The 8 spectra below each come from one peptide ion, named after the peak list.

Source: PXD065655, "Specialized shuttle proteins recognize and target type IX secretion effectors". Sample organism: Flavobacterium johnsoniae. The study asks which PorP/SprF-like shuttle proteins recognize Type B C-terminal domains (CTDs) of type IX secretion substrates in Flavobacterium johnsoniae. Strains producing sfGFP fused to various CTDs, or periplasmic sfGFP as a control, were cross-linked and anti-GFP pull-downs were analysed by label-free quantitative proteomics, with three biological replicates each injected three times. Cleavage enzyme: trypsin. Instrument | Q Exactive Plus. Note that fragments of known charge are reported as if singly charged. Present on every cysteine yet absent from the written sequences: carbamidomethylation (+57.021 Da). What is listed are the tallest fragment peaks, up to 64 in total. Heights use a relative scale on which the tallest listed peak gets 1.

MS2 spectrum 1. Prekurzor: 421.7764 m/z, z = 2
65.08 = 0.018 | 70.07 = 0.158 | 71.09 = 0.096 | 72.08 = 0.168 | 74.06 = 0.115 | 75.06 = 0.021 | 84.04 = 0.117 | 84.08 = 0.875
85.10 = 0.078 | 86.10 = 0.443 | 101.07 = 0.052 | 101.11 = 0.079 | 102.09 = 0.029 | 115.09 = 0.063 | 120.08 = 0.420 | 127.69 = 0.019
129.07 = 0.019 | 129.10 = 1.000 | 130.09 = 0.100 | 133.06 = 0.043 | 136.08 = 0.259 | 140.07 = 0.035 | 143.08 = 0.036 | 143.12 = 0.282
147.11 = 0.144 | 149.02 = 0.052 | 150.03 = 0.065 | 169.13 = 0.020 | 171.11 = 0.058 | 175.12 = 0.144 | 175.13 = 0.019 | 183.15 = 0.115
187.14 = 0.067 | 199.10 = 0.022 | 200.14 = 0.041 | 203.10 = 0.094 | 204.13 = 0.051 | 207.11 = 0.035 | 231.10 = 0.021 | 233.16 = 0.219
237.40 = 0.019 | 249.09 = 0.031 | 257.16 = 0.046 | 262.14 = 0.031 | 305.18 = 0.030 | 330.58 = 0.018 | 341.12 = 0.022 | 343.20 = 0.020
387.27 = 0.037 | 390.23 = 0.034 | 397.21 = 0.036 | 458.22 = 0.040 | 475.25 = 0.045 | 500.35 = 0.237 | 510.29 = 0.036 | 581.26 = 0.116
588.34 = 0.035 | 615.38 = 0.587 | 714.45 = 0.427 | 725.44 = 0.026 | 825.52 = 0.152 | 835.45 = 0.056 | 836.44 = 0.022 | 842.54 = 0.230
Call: KVDILVR, probability 99%
Matched intensity: 41%
Peaks accounted for: 175.12 is y1, 387.27 is y3, 500.35 is y4, 615.38 is y5, 714.45 is y6, 343.20 is b3, 257.16 is y2-NH3, 101.11 is a1, 842.54 is p, 72.08 is imm(V), 84.08 is imm(K-NH3), 86.10 is imm(L/I)

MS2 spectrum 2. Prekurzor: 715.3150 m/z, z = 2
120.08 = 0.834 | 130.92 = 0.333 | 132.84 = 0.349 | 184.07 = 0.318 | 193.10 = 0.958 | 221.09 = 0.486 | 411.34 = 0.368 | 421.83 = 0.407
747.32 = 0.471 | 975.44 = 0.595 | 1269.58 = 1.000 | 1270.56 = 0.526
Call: GYSFVENDQNEK, probability 90%
Matched intensity: 50%
Peaks accounted for: 747.32 is y6, 975.44 is y8, 221.09 is b2, 193.10 is a2, 120.08 is imm(F)

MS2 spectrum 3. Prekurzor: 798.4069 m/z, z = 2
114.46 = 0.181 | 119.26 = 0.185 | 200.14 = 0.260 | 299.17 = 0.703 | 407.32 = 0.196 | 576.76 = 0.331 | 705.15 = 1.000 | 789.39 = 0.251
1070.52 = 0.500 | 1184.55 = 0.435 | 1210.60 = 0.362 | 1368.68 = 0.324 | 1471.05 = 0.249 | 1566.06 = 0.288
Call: QVALNPQYDYEKK, probability 90%
Matched intensity: 47%
Peaks accounted for: 1070.52 is y8, 1184.55 is y9, 1368.68 is y11, 299.17 is b3, 200.14 is a2, 789.39 is p-H2O²⁺

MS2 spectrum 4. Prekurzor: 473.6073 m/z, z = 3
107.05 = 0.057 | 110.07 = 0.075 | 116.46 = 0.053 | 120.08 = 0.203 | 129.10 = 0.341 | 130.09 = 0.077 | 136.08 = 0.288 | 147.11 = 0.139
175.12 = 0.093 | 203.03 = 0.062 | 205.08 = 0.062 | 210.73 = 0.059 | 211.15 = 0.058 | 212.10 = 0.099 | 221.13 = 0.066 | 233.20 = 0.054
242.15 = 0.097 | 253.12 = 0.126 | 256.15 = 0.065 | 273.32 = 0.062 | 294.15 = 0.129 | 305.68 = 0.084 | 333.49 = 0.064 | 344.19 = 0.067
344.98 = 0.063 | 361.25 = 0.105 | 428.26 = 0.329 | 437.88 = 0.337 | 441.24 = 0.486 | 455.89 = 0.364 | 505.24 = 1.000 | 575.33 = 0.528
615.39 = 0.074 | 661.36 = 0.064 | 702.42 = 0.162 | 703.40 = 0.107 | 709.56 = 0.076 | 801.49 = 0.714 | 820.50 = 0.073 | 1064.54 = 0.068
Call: KPLLYSVIPNM[Oxidation]K, probability 99%
Matched intensity: 52%
Peaks accounted for: 147.11 is y1, 294.15 is y2, 505.24 is y4, 253.12 is y4²⁺, 615.39 is b5, 702.42 is b6, 801.49 is b7, 129.10 is y1-H2O, 130.09 is y1-NH3, 344.19 is y3-CH4SO, 441.24 is y4-CH4SO, 221.13 is y4-CH4SO²⁺, 136.08 is imm(Y)

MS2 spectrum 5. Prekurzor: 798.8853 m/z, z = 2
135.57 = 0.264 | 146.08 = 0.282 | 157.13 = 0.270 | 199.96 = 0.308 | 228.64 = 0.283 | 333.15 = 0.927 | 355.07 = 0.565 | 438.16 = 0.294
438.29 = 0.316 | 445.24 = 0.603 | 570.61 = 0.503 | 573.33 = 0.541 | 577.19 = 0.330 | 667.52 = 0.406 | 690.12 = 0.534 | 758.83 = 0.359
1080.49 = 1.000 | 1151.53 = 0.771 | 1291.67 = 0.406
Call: QGFIAGGDYDKPNSK, probability 90%
Matched intensity: 43%
Peaks accounted for: 445.24 is y4, 573.33 is y5, 1080.49 is y10, 1151.53 is y11, 333.15 is b3

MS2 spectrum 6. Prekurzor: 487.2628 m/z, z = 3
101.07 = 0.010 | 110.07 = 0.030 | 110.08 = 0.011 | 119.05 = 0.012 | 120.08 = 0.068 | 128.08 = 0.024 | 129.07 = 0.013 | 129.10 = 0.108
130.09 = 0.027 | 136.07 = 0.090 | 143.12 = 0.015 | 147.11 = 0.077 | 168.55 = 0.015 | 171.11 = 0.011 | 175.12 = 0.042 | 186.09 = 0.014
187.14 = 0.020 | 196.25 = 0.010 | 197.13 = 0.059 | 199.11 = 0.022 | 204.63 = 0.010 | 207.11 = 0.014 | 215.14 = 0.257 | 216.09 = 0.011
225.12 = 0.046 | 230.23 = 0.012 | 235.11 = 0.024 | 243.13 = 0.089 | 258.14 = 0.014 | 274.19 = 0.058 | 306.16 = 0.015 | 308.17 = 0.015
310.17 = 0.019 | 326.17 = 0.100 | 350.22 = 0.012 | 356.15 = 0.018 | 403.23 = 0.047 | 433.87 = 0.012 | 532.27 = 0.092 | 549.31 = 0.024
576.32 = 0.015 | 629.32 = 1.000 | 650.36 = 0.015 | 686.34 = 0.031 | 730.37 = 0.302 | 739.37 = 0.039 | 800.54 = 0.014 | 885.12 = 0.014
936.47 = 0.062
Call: LHVAQTAYANLMK, probability 90%
Matched intensity: 15%
Peaks accounted for: 147.11 is y1, 576.32 is y5, 739.37 is y6, 350.22 is b3, 549.31 is b5, 650.36 is b6, 129.10 is y1-H2O, 130.09 is y1-NH3, 101.07 is imm(Q), 110.07 is imm(H), 136.07 is imm(Y)

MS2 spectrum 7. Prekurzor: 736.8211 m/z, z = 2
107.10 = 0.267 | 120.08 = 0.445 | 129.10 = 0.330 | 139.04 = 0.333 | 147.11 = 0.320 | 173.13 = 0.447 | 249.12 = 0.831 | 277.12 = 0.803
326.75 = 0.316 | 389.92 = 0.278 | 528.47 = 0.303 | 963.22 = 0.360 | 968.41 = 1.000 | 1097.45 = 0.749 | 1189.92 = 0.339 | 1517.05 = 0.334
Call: EFVECEFQQEK, probability 90%
Matched intensity: 60%
Peaks accounted for: 147.11 is y1, 968.41 is y7, 1097.45 is y8, 277.12 is b2, 129.10 is y1-H2O, 249.12 is a2, 120.08 is imm(F)

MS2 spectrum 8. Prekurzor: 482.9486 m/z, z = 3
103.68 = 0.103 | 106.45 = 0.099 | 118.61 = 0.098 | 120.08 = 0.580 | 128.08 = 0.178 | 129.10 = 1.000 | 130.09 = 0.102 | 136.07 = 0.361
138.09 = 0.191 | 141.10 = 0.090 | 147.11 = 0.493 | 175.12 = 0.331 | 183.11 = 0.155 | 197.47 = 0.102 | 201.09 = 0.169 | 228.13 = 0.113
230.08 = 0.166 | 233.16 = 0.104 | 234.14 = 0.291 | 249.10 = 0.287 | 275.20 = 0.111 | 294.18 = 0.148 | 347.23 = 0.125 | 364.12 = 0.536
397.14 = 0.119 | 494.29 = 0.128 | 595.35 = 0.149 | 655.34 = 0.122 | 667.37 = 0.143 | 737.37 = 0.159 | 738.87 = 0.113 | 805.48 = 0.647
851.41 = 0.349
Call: INGQTKPITFLSK, probability 99%
Matched intensity: 48%
Peaks accounted for: 147.11 is y1, 234.14 is y2, 347.23 is y3, 494.29 is y4, 595.35 is y5, 805.48 is y7, 667.37 is y12²⁺, 228.13 is b2, 129.10 is y1-H2O, 130.09 is y1-NH3, 120.08 is imm(F)